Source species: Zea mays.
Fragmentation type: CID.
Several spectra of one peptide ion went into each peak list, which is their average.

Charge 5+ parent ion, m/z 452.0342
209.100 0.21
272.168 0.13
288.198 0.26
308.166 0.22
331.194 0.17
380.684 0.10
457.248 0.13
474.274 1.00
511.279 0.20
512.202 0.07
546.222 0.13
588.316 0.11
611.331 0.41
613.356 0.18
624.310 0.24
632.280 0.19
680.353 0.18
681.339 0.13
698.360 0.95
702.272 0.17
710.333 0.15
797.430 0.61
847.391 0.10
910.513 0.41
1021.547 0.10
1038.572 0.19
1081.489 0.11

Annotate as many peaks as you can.
288.198 is y(2)+ | 474.274 is y(3)+ | 611.331 is y(4)+ | 698.360 is y(5)+ | 797.430 is y(6)+ | 910.513 is y(7)+ | 1038.572 is y(8)+ | 588.316 is y(9)++ | 209.100 is b(2)+ | 308.166 is b(3)+ | 380.684 is b(7)++ | 1081.489 is b(10)+ | 457.248 is y(3)-NH3+ | 680.353 is y(5)-H2O+ | 681.339 is y(5)-NH3+ | 1021.547 is y(8)-NH3+ | 511.279 is y(8)-NH3++

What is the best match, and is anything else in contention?
AHVVTHDTGYHQLVSHWLR 99%

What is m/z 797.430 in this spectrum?
mz=797.430; ion=y(6)+; description=the last 6 residues (VSHWLR), charge 1+

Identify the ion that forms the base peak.
Ion: y(3)+. m/z: 474.274. Corresponds to the last 3 residues (WLR), charge 1+.